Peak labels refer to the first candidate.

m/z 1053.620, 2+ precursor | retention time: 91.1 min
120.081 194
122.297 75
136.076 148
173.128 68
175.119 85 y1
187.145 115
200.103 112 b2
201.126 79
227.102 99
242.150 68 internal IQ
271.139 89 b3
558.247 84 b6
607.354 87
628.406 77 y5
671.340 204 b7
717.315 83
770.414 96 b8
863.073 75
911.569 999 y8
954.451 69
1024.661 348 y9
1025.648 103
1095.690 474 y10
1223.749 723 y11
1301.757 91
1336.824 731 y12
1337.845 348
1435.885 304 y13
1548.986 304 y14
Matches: {"AQASAQ(deam)LVIQALPSVLINIR": "fairly high"}
Modifications: deamidation on Q6; Molecular formula: C94H164N26O28; Protein: Basement membrane-specific heparan sulfate proteoglycan core protein (HSPG2, P98160); Residues: 3475-3494; Neutral mass: 2105.225 Da

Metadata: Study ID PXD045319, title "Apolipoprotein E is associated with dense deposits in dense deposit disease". The sample under study is from Homo sapiens. The sample: material: laser-microdissected glomeruli (FFPE kidney biopsy). Digestion protease: trypsin.